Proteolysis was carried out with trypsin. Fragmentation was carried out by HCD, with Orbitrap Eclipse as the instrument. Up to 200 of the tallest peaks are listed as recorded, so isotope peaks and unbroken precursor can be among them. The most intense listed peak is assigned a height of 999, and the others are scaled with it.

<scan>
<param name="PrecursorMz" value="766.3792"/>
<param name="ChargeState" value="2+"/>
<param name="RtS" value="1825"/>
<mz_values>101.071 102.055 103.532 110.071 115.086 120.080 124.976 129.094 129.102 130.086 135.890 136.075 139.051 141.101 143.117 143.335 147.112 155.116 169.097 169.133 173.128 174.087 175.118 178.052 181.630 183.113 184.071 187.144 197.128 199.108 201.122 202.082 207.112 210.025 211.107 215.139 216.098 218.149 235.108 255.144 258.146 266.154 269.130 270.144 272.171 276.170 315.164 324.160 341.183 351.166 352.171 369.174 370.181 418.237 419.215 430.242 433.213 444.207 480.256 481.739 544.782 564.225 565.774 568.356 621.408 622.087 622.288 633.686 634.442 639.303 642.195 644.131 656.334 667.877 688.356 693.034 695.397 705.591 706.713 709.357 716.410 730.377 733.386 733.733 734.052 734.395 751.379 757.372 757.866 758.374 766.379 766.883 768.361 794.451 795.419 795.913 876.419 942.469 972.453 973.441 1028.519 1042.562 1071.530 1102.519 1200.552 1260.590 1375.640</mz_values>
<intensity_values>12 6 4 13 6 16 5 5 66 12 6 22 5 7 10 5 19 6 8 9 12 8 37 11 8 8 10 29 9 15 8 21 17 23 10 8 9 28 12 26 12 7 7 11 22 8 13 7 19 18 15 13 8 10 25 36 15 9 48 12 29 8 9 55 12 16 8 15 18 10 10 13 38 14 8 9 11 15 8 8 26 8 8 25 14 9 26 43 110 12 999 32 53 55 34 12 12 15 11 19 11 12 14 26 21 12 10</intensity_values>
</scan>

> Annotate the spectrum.
y1 +R: 175.118
y2 +P: 272.171
y4 +AS: 430.242
y6 +PE: 656.334
y8^2+ +FR: 480.256
y9^2+ +E: 544.782
y12^2+ +SLE: 709.357
b2 +NS: 202.082
b3 +L: 315.164
b4 +E: 444.207
b7 +EFR: 876.419
b9 +PE: 1102.519
b11 +AS: 1260.590
y2-NH3: 255.144
y6-NH3: 639.303
y7-NH3: 795.419
y8-NH3: 942.469
y9-NH3: 1071.530
y10-NH3: 1200.552
b2-H2O: 184.071
b11-NH3^2+: 622.288
a2: 174.087
parent-H2O^2+: 757.372
parent-NH3^2+: 757.866
parent^2+: 766.379
immonium E: 102.055
immonium F: 120.080
parent-NH3^2+ M+1: 758.374
parent^2+ M+1: 766.883

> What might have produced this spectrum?
NSLEEFRPEASPR
Confidence in the match: 0.99

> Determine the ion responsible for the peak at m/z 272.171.
The peak at m/z 272.171 belongs to y2, i.e. the last 2 residues (PR), charge 1+.